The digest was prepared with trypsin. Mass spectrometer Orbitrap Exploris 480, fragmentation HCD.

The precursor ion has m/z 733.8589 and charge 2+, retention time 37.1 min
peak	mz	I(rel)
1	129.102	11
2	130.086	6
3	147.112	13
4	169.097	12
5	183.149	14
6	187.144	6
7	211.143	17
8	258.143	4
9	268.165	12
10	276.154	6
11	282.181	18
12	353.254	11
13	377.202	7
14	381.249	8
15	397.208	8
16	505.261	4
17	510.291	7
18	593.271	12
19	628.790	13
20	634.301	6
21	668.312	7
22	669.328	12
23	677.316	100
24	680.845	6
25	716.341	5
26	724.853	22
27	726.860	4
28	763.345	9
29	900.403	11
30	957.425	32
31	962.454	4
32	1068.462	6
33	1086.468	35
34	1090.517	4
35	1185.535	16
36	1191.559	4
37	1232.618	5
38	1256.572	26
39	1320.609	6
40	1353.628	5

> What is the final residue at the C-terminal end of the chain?
The residue is lysine (K).

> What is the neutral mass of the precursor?
1465.703 Da; that is (m/z − 1.00728) times 2.

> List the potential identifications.
LPAVEGHEEQTEK - very strong, 99%

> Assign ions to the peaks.
677.32 -> y(12)++; 1086.47 -> y(9)+; 957.43 -> y(8)+; 1256.57 -> y(11)+; 724.85 -> parent-H2O++; 282.18 -> b(3)+; 211.14 -> b(2)+; 1185.54 -> y(10)+; 183.15 -> a(2)+; 147.11 -> y(1)+; 628.79 -> y(11)++; 593.27 -> y(10)++; 268.17 -> int(PAV); 169.10 -> int(PA); 129.10 -> y(1)-H2O+; 900.40 -> y(7)+; 353.25 -> a(4)+; 763.35 -> y(6)+; 381.25 -> b(4)+; 397.21 -> int(PAVE); 377.20 -> y(3)+; 510.29 -> b(5)+; 668.31 -> y(12)-H2O++; 1320.61 -> b(12)+; 634.30 -> y(5)+; 276.15 -> y(2)+; 1068.46 -> y(9)-H2O+; 130.09 -> y(1)-NH3+; 1353.63 -> y(12)+; 1090.52 -> b(10)+; 962.45 -> b(9)+; 505.26 -> y(4)+; 258.14 -> y(2)-H2O+; 1191.56 -> b(11)+

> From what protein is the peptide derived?
DUF3829 domain-containing protein (DWX27_17730, A0AAQ0LKL6, Bacteroides intestinalis), residues 232 to 244.

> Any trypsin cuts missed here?
Zero.

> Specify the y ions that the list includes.
y1, y2, y3, y4, y5, y6, y7, y8, y9, y10, y11 and y12.

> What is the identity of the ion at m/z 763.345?
The peak at m/z 763.345 is assigned to y(6)+, which represents the last 6 residues (EEQTEK), charge 1+.